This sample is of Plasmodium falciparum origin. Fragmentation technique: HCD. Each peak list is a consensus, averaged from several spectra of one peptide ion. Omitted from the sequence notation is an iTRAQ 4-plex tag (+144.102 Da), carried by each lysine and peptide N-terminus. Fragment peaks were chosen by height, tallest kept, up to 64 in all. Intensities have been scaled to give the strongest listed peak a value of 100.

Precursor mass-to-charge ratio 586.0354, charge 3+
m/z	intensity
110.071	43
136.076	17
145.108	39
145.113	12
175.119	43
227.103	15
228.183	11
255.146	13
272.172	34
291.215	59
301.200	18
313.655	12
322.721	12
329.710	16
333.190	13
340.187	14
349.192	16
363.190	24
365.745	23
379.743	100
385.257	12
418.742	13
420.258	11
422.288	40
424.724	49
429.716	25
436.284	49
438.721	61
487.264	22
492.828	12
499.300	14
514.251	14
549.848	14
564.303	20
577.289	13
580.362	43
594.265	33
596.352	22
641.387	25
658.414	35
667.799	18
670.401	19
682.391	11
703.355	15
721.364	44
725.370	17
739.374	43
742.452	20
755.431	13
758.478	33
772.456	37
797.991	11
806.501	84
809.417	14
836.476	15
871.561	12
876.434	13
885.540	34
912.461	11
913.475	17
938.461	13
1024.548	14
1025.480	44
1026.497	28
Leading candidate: KLNNILNPNRK
Reliability: 99%
Mods: only the fixed ones; Theoretical neutral mass: 1755.0845 Da; Explained intensity: 34%; Order taken from the database: L2-N3, P8-R10
Explained peaks: 145.11 -> intact tag, 291.22 -> y1, 322.72 -> b3^2, 329.71 -> y4^2, 379.74 -> b4^2, 436.28 -> b5^2, 492.83 -> b6^2, 549.85 -> b7^2, 580.36 -> precursor-NH3^3, 641.39 -> y4-NH3, 658.41 -> y4, 670.40 -> y10^2, 755.43 -> y5-NH3, 758.48 -> b4, 772.46 -> y5, 871.56 -> b5, 885.54 -> y6